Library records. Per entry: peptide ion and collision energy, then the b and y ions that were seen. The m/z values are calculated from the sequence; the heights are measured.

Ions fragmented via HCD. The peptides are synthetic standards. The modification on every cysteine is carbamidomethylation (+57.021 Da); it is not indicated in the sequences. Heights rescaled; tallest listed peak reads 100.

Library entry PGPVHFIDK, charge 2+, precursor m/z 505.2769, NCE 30
```
147.113 91% (y1)
155.081 35% (b2)
262.140 52% (y2)
351.203 8% (b4)
375.224 9% (y3)
428.240 100% (y7++)
432.224 20% (b8++)
456.751 79% (y8++)
488.262 34% (b5)
522.292 31% (y4)
635.330 27% (b6)
659.351 66% (y5)
748.414 19% (b7)
758.420 8% (y6)
855.472 48% (y7)
863.441 35% (b8)
912.494 83% (y8)
```

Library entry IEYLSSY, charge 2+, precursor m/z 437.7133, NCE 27
```
182.081 100% (y1)
243.134 36% (b2)
269.113 7% (y2)
406.197 18% (b3)
693.345 7% (b6)
```

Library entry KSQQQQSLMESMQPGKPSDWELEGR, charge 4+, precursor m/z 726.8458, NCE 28
```
175.119 24% (y1)
216.134 6% (b2)
232.140 11% (y2)
361.183 10% (y3)
408.204 11% (b7++)
474.267 13% (y4)
544.754 6% (y9++)
600.310 11% (b5)
603.310 12% (y5)
608.801 13% (y10++)
638.304 6% (b11++)
685.839 100% (y12++)
728.369 9% (b6)
749.868 11% (y13++)
789.389 12% (y6)
815.388 40% (y14++)
815.401 40% (b7)
858.904 27% (y15++)
923.425 33% (y16++)
928.485 43% (b8)
988.946 23% (y17++)
1059.525 14% (b9)
1088.501 54% (y9)
1188.568 9% (b10)
1273.617 6% (y11)
1370.670 19% (y12)
```

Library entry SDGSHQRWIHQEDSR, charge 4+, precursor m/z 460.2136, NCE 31
```
175.119 5% (y1)
203.066 22% (b2)
260.088 3% (b3)
262.151 89% (y2)
317.643 3% (y5++)
377.178 15% (y3)
384.673 1% (b7++)
386.173 14% (y6++)
402.192 2% (b10+++)
409.539 1% (y9+++)
442.715 2% (y7++)
444.878 1% (b11+++)
452.225 6% (y10+++)
477.712 3% (b8++)
497.911 22% (y11+++)
506.221 15% (y4)
526.922 15% (y12+++)
534.255 8% (b9++)
535.754 1% (y8++)
545.929 100% (y13+++)
584.272 55% (y14+++)
602.784 5% (b10++)
613.805 5% (y9++)
634.279 26% (y5)
677.834 13% (y10++)
746.364 7% (y11++)
771.338 12% (y6)
788.848 1% (b13++)
884.422 1% (y7)
1067.502 2% (b9)
```